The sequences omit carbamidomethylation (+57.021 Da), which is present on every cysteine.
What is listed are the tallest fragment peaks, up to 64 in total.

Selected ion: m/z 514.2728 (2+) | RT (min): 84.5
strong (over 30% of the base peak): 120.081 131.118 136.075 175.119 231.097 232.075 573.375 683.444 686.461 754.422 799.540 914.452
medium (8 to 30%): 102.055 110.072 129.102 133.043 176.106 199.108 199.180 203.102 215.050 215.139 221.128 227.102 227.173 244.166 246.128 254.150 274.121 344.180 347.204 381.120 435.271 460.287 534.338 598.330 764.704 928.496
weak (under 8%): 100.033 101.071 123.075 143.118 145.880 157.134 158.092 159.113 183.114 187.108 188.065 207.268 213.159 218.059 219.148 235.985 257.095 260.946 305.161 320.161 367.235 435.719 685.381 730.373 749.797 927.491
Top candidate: LCGYVIFR [very high]
Molecular formula: C48H74N12O11S; Calculated mass: 1026.5321 Da; Error: -1.0 ppm; Explained intensity: 36%; From protein: Delta(14)-sterol reductase LBR (Lbr, Q3U9G9); Taxon: Mus musculus; Stretches of unproven order: G3-Y4, I6-F7
Marked peaks: 120.081 -> immonium F; 133.043 -> immonium C(cam); 136.075 -> immonium Y; 158.092 -> y1-17; 175.119 -> y1; 246.128 -> a2; 274.121 -> b2; 305.161 -> y2-17; 320.161 -> int. GYV; 381.120 -> int. CGY; 435.271 -> y3; 534.338 -> y4; 754.422 -> y6; 914.452 -> y7

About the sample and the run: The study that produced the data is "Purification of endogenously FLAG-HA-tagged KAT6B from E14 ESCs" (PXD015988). The sample material stems from Mus musculus. Recorded for this sample: strain: E14 embryonic stem cells; material: nuclear extract; genotype: endogenous N-terminal FLAG-HA-tagged Kat6b; treatment: FLAG affinity purification, bait KAT6B; extract: anti-FLAG pull-down eluate, in-gel trypsin digest. Enzyme used for proteolysis: trypsin. Fragmentation was carried out by HCD, with Orbitrap Fusion Lumos as the instrument.